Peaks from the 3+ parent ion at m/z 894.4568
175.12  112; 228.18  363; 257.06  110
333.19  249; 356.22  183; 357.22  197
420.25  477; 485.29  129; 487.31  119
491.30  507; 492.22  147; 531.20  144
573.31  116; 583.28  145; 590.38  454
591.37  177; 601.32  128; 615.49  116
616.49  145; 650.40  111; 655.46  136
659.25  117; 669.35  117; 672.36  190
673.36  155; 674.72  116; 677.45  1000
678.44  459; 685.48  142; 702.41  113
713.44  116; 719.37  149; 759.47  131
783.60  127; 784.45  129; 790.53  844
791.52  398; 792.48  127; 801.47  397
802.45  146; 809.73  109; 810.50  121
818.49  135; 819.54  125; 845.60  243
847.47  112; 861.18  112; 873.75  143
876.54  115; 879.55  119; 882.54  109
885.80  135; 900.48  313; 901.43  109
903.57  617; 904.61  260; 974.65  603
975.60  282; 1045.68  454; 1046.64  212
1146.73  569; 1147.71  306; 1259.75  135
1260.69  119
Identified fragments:
175.12: y1
333.19: y3
420.25: y4
491.30: y5
590.38: y6
677.45: y7
790.53: y8
903.57: y9
974.65: y10
1045.68: y11
1146.73: y12
1259.75: y13
228.18: b2
356.22: b3
601.32: b6
672.36: b7
801.47: b8
900.48: b9
583.28: b6-H2O
759.47: b15-H2O^2
845.60: b17-H2O^2
573.31: y6-NH3 or a6
882.54: b9-H2O or y18-H2O^2
492.22: y5 M+1
591.37: y6 M+1
678.44: y7 M+1
791.52: y8 M+1
802.45: b8 M+1
901.43: b9 M+1
904.61: y9 M+1
975.60: y10 M+1
1147.71: y12 M+1
1260.69: y13 M+1
Candidate peptides: {"VQQSSAAEVC(+57.02)TSSSLTAALLSVASSAR": "very high, 99%"}
Modifications: carbamidomethylation on C10
Formula: C109H189N33O43S
Calculated monoisotopic mass: 2680.3338 Da
Backbone bonds with an ion: 18 of 26
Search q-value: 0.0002
Taxon: Trypanosoma brucei
Measured neutral mass: 2680.349 Da
Residues the ladder does not order: V1-Q2, S4-A6, C10-S14, S25-A26

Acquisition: Taxonomy: Trypanosoma brucei. Sample conditions: strain: procyclic form 29-13; material: mitochondrial extract; extract: streptavidin pulldown of biotinylated proteins; genotype: RESC6-TurboID, RESC14 RNAi. Protease used: trypsin. Acquisition details: instrument Orbitrap Fusion Lumos, fragmentation HCD. Fragments were measured at unit resolution, so match them within 0.5 m/z.